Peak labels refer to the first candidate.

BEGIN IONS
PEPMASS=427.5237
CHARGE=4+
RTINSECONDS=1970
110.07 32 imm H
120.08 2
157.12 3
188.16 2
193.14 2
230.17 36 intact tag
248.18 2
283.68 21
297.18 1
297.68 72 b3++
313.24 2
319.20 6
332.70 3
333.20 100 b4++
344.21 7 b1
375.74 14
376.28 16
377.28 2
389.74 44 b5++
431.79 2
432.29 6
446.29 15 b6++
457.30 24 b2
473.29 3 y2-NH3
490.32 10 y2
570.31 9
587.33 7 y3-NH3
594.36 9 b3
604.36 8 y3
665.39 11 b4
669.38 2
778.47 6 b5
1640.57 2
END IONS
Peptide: [TMT6plex]-NLHALILVNNK[TMT6plex]
Match confidence: secure, 99%
Competing matches: nothing close
Modified residues: a TMT 6/10/11-plex tag on the N-terminus and a TMT 6/10/11-plex tag on K11 | Intensity explained: 80% | Cleavages seen: 8 of 10 | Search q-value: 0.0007 | Protein match: Decorin (DCN, P07585) | Protein's organism: Homo sapiens | Order taken from the database: L7-V8, N10-K11

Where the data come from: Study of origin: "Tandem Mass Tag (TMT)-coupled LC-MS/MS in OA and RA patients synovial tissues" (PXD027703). The sample was obtained from Homo sapiens. Experimental condition: run type: fraction series; material: synovial tissue; mixed groups: rheumatoid arthritis pools and osteoarthritis pools; extract: high pH reversed-phase peptide fraction. Protease: trypsin. Instrument = Q Exactive; fragmentation = HCD.